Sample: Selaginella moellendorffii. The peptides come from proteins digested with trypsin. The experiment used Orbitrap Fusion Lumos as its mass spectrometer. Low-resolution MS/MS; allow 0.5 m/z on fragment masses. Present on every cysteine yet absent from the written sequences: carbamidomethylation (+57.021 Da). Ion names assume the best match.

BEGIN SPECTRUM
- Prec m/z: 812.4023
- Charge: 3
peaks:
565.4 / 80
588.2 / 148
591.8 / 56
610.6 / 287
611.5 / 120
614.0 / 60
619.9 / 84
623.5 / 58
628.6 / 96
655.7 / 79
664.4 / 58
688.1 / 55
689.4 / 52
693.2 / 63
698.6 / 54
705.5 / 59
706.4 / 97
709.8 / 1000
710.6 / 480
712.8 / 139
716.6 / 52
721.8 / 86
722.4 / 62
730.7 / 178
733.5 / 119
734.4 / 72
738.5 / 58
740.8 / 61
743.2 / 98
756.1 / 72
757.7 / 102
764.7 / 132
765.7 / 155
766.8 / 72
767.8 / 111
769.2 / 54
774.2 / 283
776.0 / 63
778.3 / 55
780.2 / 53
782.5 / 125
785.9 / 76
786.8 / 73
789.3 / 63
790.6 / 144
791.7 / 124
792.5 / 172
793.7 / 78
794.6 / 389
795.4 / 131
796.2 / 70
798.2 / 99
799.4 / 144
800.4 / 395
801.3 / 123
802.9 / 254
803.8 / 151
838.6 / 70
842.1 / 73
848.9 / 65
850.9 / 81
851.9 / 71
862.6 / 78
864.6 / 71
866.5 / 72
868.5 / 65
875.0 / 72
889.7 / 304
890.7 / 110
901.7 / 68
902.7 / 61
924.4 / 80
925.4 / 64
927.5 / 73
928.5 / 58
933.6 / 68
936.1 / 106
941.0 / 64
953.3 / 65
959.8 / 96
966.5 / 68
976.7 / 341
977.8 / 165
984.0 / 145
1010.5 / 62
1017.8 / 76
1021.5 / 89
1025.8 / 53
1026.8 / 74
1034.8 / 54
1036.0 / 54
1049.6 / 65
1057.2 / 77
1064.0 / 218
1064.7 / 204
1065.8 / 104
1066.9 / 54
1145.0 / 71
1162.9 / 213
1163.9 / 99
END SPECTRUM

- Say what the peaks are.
  565.4 = y4 or b5-H2O | 628.6 = b12-H2O++ | 730.7 = b13++ | 774.2 = b14++ | 792.5 = y6 | 889.7 = y7 | 890.7 = y7 M+1 | 936.1 = b17++ | 976.7 = y8 | 977.8 = y8 M+1 | 984.0 = y17++ or b18-H2O++ | 1162.9 = y9 | 1163.9 = y9 M+1

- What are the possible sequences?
  AM[+15.9949]HNLGQSGLTFWSPNINIYR
Estimated confidence: 98%

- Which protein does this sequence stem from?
  Fibronectin type III-like domain-containing protein (SELMODRAFT_112087, D8S994), residues 142 to 162 (other genes whose proteins hold it: 1).

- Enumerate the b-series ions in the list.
  b13, b14 and b17.

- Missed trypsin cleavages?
  Count: 0.

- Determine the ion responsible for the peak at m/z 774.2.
  m/z 774.2 corresponds to b14++, i.e. the first 14 residues (AMHNLGQSGLTFWS), charge 2+.